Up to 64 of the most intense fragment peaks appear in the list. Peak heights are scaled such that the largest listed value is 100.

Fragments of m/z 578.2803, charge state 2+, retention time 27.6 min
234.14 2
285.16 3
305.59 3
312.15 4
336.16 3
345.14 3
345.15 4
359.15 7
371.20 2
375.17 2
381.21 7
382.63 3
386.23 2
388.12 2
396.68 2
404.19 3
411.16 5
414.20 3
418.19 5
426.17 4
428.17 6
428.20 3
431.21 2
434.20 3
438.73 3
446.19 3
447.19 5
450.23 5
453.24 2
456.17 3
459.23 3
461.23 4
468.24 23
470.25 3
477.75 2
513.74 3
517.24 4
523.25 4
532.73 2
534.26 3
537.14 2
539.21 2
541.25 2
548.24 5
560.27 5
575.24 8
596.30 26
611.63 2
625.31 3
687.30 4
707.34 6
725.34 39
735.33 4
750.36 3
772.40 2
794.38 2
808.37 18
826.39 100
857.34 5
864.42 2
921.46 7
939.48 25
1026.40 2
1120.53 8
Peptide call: DTITEQSFSK (prob. 99%)
Modified residues: none
Molecular formula: C49H78N12O20
Precursor error: +0.4 ppm
Bonds covered: 7 of 9
Protein: Sex hormone-binding globulin (shbg, A0A674EE94)
Stretches of unproven order: D1-T2, S9-K10
Fragment annotation: 234.14 -> y2 | 312.15 -> b3-H2O | 345.14 -> int(EQS) | 359.15 -> int(TEQ) | 381.21 -> y3 | 431.21 -> b4 | 450.23 -> y4-H2O | 461.23 -> y8-H2O(2+) | 468.24 -> y4 | 470.25 -> y8(2+) | 596.30 -> y5 | 707.34 -> y6-H2O | 725.34 -> y6 | 808.37 -> y7-H2O | 826.39 -> y7 | 921.46 -> y8-H2O | 939.48 -> y8

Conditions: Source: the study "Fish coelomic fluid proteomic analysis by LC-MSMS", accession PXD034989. Protease: trypsin. Spectra from timsTOF Pro.